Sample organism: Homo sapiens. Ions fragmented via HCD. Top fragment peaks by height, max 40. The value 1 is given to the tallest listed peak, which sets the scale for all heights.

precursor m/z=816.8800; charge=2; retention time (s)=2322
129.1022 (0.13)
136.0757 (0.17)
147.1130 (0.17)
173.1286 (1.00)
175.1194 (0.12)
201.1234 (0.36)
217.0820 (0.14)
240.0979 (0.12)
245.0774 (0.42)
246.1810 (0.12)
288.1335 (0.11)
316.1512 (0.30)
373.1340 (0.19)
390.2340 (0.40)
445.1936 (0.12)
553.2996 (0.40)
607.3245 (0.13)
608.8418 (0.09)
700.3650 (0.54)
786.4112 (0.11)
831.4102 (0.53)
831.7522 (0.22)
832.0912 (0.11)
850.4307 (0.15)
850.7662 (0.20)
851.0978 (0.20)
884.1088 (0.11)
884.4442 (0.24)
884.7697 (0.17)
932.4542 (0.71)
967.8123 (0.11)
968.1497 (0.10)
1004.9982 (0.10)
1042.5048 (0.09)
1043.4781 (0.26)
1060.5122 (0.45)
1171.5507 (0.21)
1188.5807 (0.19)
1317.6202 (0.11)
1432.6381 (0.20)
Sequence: SLDEQQTMFYGSVK, confident
Formula: C71H109N17O25S; Calculated mass: 1631.7501 Da; Explained intensity: 75%; Cleavages seen: 11 of 13
Peak annotations:
173.1286	a2
932.4542	y8
700.3650	y6
831.4102	y7
1060.5122	y9
245.0774	internal DE
553.2996	y5
390.2340	y4
201.1234	b2
316.1512	b3
1043.4781	y9-NH3
1171.5507	y10-NH3
1432.6381	y12
1188.5807	y10
373.1340	internal DEQ
136.0757	immonium Y
147.1130	y1
217.0820	internal DE-CO
129.1022	y1-H2O
445.1936	b4
246.1810	y2
1317.6202	y11
1042.5048	y9-H2O